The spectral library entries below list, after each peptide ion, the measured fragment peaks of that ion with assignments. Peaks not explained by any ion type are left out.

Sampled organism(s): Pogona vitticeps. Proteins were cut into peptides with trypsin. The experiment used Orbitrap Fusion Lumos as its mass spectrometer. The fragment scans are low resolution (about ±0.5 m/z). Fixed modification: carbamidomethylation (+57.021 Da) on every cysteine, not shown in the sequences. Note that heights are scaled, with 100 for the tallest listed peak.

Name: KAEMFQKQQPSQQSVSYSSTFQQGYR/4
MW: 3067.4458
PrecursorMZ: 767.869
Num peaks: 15
523.32 46 y4+
634.35 30 y5-NH3+
651.47 78 y5+
716.62 44 b12++
798.50 99 y6+
824.21 100 b14++
863.52 37 b7+
873.78 85 b15++
883.46 58 y15++
892.44 74 b23+++
986.51 79 y8+
1073.59 66 y9+
1119.69 49 b9+
1236.60 31 y10+
1323.59 46 y11+
Confidence: 0.99